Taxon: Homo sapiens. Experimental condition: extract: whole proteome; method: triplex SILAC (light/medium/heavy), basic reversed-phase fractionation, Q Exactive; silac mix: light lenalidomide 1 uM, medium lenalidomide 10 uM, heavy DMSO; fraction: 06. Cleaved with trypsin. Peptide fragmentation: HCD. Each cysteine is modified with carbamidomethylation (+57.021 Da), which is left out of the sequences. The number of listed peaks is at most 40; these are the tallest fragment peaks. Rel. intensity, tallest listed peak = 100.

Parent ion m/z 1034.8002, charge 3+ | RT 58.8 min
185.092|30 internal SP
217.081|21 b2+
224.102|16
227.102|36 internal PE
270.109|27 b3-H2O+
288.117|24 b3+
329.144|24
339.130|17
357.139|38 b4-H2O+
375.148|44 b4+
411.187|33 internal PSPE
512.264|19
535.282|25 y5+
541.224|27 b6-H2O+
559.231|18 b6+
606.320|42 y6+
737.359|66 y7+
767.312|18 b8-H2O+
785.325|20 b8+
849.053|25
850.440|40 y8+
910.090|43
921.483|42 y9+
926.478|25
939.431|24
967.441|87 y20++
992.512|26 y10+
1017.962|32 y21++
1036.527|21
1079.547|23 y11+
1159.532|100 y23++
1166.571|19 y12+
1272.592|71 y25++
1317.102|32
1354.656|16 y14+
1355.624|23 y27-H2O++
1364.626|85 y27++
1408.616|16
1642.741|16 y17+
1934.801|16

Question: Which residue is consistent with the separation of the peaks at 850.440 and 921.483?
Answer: With a residue mass of 71.037, alanine (A) matches the gap of 71.043.

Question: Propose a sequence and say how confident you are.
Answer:
1. ESASPSPEPWTPGHGACSTSSAAIMATATSR, probability 0.99